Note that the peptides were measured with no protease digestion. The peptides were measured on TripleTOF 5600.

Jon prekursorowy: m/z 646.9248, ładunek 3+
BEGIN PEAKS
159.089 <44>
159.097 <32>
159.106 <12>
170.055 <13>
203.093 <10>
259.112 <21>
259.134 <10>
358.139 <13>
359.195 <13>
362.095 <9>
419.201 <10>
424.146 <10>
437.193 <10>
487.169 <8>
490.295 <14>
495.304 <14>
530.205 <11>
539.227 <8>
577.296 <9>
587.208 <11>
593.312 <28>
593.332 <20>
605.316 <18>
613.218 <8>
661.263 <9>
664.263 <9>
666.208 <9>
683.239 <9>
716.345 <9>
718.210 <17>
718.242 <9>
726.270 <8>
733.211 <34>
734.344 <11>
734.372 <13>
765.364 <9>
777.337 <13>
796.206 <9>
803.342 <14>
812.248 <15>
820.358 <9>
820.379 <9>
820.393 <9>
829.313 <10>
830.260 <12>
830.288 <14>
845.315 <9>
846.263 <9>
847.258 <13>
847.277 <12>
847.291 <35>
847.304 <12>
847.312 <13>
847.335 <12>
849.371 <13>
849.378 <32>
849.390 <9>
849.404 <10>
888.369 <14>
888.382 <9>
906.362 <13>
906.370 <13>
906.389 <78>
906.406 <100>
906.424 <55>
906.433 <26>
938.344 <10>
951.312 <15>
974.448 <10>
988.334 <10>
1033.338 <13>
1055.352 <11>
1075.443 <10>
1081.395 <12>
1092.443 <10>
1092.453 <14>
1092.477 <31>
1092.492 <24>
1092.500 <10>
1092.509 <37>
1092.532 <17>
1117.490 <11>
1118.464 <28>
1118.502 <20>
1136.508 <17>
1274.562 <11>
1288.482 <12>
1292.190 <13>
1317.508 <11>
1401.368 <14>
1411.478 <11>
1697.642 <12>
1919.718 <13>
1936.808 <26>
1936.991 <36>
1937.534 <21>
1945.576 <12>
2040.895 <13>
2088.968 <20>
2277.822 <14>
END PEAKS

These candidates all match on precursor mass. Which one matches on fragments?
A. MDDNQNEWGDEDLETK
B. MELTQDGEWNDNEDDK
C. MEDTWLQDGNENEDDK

Selected: A, MDDNQNEWGDEDLETK.

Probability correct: 99%
Fragment assignments: 490.295 y4 | 605.316 y5 | 734.344 y6 | 849.378 y7 | 906.406 y8 | 1092.477 y9 | 362.095 b3 | 718.242 b6 | 847.291 b7 | 359.195 y3-H2O | 716.345 y6-H2O | 888.382 y8-H2O | 1075.443 y9-NH3 | 830.260 b7-NH3 | 159.089 immonium W